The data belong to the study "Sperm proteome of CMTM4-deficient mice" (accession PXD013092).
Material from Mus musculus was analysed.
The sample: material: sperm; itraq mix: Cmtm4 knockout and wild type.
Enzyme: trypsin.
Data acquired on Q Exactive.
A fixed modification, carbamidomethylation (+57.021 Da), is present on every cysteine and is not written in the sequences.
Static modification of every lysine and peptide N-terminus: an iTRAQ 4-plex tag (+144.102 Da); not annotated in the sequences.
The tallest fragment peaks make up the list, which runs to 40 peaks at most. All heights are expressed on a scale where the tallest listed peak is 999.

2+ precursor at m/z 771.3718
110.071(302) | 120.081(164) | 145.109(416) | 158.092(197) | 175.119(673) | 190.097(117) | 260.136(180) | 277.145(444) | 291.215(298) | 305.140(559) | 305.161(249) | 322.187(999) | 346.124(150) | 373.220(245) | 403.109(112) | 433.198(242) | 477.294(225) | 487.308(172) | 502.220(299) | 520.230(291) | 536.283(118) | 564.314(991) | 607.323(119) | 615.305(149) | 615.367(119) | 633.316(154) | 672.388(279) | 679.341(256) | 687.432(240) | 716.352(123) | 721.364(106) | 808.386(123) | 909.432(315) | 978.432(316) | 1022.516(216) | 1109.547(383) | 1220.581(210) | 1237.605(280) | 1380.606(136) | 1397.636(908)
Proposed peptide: CQSLTEDLEFR - 99%
Mods: only the fixed ones
Molecular formula: C62[13C]3H104N17[15N]O23S
Calculated monoisotopic mass: 1540.7313 Da
Precursor error: -1.5 ppm
Intensity explained: 67%
Bond coverage: 9 of 10
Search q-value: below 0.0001
From protein: Lamin-B1 (Lmnb1, P14733)
Residues: 199-209
Species: Mus musculus
Measured neutral mass: 1540.729 Da
Order not fixed by the main ion series: L8-E9
Fragment annotation:
  120.081 immonium F
  145.109 cleaved tag
  158.092 y1-NH3
  175.119 y1
  277.145 a1
  305.140 b1
  305.161 y2-NH3
  322.187 y2
  346.124 int TED
  433.198 b2
  502.220 b3-H2O
  520.230 b3
  564.314 y4
  615.305 b4-H2O
  633.316 b4
  679.341 y5
  716.352 b5-H2O
  808.386 y6
  909.432 y7
  978.432 b7
  1022.516 y8
  1109.547 y9
  1237.605 y10